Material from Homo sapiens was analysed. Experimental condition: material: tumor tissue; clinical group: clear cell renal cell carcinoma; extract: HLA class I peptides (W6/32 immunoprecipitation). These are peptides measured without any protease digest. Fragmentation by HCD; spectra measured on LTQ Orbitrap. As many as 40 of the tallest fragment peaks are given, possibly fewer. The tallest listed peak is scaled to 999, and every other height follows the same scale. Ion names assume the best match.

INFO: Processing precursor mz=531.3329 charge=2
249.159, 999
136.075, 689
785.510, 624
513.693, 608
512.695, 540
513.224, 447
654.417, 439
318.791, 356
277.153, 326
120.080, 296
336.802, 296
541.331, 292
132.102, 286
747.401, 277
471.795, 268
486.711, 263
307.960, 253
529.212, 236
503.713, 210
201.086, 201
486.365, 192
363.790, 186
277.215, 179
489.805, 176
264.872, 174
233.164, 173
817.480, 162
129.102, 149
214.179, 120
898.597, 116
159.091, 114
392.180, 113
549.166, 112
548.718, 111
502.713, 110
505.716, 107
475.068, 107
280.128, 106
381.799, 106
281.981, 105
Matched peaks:
mz,ion
132.102,y(1) +L
486.365,y(4) +KLL
785.510,y(7) +DAI
898.597,y(8) +L
277.153,b(2) +YL
392.180,b(3) +D
817.480,b(7)
249.159,a(2)
136.075,imm(Y)
Putative peptide: YLDAIKLLL [near certain, 99%]
Chemical formula: C52H88N10O13; Precursor mass error: -1.9 ppm; Share of listed intensity explained: 33%; Backbone bonds with an ion: 6 of 8; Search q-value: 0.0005; Protein match: Inversin (INVS, Q9Y283); Protein positions: 501-509; Taxon: Homo sapiens; Neutral mass: 1060.651 Da